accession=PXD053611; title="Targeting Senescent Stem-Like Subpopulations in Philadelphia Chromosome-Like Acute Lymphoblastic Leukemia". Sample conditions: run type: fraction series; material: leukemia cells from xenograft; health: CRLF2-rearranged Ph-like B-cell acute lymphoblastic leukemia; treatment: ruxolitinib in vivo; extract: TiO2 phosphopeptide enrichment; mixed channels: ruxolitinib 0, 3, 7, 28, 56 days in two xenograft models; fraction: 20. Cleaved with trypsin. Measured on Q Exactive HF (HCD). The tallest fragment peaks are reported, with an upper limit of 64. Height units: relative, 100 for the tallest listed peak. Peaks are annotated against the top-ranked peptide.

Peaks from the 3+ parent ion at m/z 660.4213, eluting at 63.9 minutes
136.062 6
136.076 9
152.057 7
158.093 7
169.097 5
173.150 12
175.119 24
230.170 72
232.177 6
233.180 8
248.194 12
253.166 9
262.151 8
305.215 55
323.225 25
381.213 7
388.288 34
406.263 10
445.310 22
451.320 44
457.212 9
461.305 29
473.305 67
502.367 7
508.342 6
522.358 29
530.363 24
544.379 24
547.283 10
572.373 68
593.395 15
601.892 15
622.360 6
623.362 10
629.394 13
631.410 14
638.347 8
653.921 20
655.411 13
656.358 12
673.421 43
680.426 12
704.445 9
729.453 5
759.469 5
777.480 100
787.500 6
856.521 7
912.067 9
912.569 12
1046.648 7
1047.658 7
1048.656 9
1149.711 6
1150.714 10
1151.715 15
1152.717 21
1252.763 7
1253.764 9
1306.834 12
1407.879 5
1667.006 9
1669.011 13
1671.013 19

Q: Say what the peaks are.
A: 253.17 -> y2-NH3²⁺, 305.22 -> cleaved tag, 445.31 -> a2, 451.32 -> y1, 473.31 -> b2, 502.37 -> internal PK(+304.21)-CO, 522.36 -> y2, 530.36 -> internal PK(+304.21), 544.38 -> a3, 572.37 -> b3, 593.40 -> y3, 601.89 -> b6²⁺, 631.41 -> internal TPK(+304.21), 653.92 -> y7²⁺, 655.41 -> b4-H2O, 673.42 -> b4, 680.43 -> y4, 704.45 -> y8²⁺, 729.45 -> b9²⁺, 759.47 -> y5-H2O, 777.48 -> y5, 856.52 -> internal PK(+304.21)PSAA, 1306.83 -> y7, 1407.88 -> y8

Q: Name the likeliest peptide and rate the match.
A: (+304.21)-PAVTPK(+304.21)PSAAK(+304.21) (confident, 99%)

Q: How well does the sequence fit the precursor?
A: From the calculated m/z, 660.4205, an error of +1.2 ppm follows.

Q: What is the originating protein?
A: Nucleolar and coiled-body phosphoprotein 1 (Nolc1, E9Q5C9), residues 397 to 407 (other genes whose proteins hold it: 1).

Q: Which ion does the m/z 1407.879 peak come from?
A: The peak at m/z 1407.879 belongs to y8, i.e. the last 8 residues (TPKPSAAK), charge 1+.